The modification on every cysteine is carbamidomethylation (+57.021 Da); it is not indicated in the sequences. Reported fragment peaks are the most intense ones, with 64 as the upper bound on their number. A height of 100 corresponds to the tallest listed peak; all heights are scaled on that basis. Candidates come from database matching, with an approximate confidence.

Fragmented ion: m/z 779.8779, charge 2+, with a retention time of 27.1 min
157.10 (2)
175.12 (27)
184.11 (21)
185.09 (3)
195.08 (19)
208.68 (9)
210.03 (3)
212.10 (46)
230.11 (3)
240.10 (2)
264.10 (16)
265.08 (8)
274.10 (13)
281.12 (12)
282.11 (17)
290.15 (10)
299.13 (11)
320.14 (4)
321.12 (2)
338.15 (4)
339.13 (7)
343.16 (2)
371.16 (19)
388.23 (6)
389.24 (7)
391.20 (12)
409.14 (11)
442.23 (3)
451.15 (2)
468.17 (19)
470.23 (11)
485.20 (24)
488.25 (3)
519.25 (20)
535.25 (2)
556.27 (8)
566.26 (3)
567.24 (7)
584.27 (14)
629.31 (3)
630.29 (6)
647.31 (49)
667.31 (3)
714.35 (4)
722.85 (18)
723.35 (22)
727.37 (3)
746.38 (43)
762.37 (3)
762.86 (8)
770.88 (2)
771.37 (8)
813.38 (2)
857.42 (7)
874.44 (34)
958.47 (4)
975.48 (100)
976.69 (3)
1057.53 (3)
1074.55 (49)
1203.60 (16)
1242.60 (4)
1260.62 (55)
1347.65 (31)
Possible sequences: {"NPSGEVTQVQQTDR": 0.99}
Formula: C62H103N21O26
Cleavages seen: 13 of 13
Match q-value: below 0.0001
Protein's organism: Amycolatopsis mediterranei
Neutral mass: 1557.741 Da
Peak annotations: int(PS-28) 157.10, y1 175.12, a2 184.11, int(PS) 185.09, b2-17 195.08, b2 212.10, int(TQ) 230.11, int(SGE) 274.10, b3-18 281.12, b3-17 282.11, y2 290.15, b3 299.13, b4-18 338.15, b4-17 339.13, int(PSGE) 371.16, y3 391.20, b5-17 468.17, int(PSGEV) 470.23, b5 485.20, y8(2+) 488.25, y4 519.25, a6 556.27, b6-18 566.26, b6-17 567.24, b6 584.27, y5-18 629.31, y5-17 630.29, y5 647.31, b7-18 667.31, y13(2+) 722.85, y13(2+) isotope 723.35, y6 746.38, prec-18(2+) 770.88, b8 813.38, y7-17 857.42, y7 874.44, y8-17 958.47, y8 975.48, y9-17 1057.53, y9 1074.55, y10 1203.60, y11-18 1242.60, y11 1260.62, y12 1347.65

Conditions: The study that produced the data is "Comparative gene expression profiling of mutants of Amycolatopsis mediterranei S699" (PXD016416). The sample was prepared from Amycolatopsis mediterranei S699. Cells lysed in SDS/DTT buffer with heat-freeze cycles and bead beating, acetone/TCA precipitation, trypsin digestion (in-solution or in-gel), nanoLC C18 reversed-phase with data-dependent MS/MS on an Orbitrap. Sample details: material: cells. Proteolytic enzyme: trypsin. Acquisition instrument: Q Exactive.